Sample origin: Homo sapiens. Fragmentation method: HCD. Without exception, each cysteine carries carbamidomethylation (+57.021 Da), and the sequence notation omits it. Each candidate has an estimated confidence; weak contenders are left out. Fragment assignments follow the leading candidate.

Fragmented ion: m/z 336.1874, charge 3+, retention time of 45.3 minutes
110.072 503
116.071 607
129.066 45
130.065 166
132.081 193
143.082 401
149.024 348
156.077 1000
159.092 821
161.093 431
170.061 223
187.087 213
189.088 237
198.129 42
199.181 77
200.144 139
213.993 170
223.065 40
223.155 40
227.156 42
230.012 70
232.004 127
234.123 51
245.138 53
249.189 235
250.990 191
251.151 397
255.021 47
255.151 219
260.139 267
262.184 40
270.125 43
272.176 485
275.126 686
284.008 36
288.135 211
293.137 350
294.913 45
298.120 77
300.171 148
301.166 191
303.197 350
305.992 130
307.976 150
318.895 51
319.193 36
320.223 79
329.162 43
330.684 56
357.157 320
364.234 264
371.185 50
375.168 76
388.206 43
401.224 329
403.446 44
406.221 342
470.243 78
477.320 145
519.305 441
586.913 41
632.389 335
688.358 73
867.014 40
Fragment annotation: y1 = 156.077, y2 = 293.137, y3 = 406.221, y4 = 519.305, y5 = 632.389, b2 = 189.088, b3 = 375.168, y2-H2O = 275.126, b3-H2O = 357.157, b4-H2O = 470.243, a2 = 161.093, internal ILH = 364.234, internal LILH = 477.320, imm H = 110.072, imm W = 159.092
Assignment: STWLILHH, 0.99
Mods: none; Chemical formula: C48H71N13O11; Calculated mass: 1005.5396 Da; Mass error: +0.8 ppm; Bonds covered: 6 of 7; Stretches of unproven order: S1-T2